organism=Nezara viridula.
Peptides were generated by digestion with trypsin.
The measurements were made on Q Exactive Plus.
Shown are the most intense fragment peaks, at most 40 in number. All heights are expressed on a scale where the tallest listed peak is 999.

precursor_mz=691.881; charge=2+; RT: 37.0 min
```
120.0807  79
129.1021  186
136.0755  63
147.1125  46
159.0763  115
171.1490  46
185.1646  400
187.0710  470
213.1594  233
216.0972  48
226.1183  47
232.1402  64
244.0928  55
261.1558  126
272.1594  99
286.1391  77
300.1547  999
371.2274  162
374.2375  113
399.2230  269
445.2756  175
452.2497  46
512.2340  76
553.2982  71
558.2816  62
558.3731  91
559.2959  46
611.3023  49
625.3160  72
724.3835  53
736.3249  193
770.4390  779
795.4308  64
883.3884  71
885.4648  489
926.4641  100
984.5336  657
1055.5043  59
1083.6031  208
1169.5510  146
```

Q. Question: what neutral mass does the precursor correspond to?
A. A neutral mass of 1381.747 Da follows from (m/z − 1.00728) × 2.

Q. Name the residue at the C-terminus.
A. That is lysine (K).

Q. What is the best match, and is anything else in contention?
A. GELVVDPDIALNK (confident, 99%)

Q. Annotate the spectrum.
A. 147.1125 -> y1 +K; 261.1558 -> y2 +N; 374.2375 -> y3 +L; 445.2756 -> y4 +A; 770.4390 -> y7 +PDI; 885.4648 -> y8 +D; 984.5336 -> y9 +V; 1083.6031 -> y10 +V; 187.0710 -> b2 +GE; 300.1547 -> b3 +L; 399.2230 -> b4 +V; 129.1021 -> y1-H2O; 159.0763 -> a2; 272.1594 -> a3; 371.2274 -> a4; 185.1646 -> internal LV-CO; 213.1594 -> internal LV

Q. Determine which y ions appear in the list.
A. y1, y2, y3, y4, y7, y8, y9 and y10.

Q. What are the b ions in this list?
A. b2, b3 and b4.

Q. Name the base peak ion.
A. mz=300.1547; ion=b3; description=the first 3 residues (GEL), charge 1+